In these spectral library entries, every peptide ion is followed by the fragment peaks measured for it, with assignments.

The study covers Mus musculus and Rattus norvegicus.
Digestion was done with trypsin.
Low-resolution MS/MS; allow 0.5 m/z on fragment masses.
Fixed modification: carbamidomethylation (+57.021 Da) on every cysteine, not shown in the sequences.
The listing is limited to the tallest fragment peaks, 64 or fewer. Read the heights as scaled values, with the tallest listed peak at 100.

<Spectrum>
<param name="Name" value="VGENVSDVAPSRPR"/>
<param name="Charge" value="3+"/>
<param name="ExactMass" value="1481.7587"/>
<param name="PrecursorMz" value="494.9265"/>
<mz_array>157.1 272.1 286.3 298.1 306.7 342.2 355.2 380.2 383.2 391.8 392.8 400.1 427.9 431.2 437.1 443.2 449.4 454.1 455.4 456.4 459.3 462.2 463.2 464.2 471.4 472.4 473.5 474.2 475.4 476.4 477.2 478.3 479.9 481.7 482.4 483.2 483.9 485.5 486.3 487.5 488.4 489.1 511.2 542.5 585.0 590.4 591.1 595.3 599.5 612.4 613.4 640.5 641.6 649.0 654.9 655.5 664.0 683.2 684.1 692.4 693.0 701.3 773.4 774.4</mz_array>
<intensity_array>3 3 2 2 20 8 2 2 6 100 3 5 2 3 3 2 12 9 4 4 2 3 2 3 4 3 3 3 2 4 5 3 4 3 11 10 9 31 10 3 3 3 3 29 7 2 2 4 60 7 2 4 10 3 4 7 58 7 8 83 30 5 7 2</intensity_array>
<assignment>"" "y2" "" "" "y5^2" "b7-H2O^2 or y6^2" "" "" "" "y7^2" "" "b4" "" "" "" "" "y8^2" "" "" "" "" "" "" "" "" "" "" "" "" "" "" "" "" "" "" "" "" "" "" "" "" "" "" "y10^2" "" "" "" "" "y11^2" "y5" "y5 iso1" "" "" "" "" "" "y12^2" "" "" "y13^2" "" "b7" "" ""</assignment>
</Spectrum>
Confidence: 99%